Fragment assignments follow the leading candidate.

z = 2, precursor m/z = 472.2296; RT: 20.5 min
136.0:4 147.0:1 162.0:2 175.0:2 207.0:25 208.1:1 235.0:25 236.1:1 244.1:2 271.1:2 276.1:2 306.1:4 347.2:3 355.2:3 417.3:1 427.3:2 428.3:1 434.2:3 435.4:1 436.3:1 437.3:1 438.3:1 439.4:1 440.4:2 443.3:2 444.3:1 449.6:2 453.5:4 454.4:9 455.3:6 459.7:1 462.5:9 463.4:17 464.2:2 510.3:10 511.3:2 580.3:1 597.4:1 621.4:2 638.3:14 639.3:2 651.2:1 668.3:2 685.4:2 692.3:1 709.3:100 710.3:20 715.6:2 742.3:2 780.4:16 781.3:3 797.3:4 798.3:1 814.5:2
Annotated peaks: 347.2 y3 +AEK; 510.3 y4 +Y; 638.3 y5 +Q; 709.3 y6 +A; 355.2 y6²⁺; 780.4 y7 +A; 235.0 b2 +YA; 306.1 b3 +A; 434.2 b4 +Q; 797.3 b7 +YAE; 207.0 a2; 463.4 p-H2O²⁺; 435.4 b4+i; 511.3 y4+i; 639.3 y5+i; 710.3 y6+i; 781.3 y7+i; 798.3 b7+i
Candidate sequences:
1) YAAQYAEK [99%]
Calculated mass: 942.4447 Da; Precursor error: -0.1 ppm; Bond coverage: 6 of 7; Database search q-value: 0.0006; Measured neutral mass: 942.445 Da; Stretches of unproven order: A6-E7

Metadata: Peptides were generated by digestion with trypsin. Fragment spectra were generated by CID and measured on LTQ Orbitrap Velos. The fragment scans are low resolution (about ±0.5 m/z).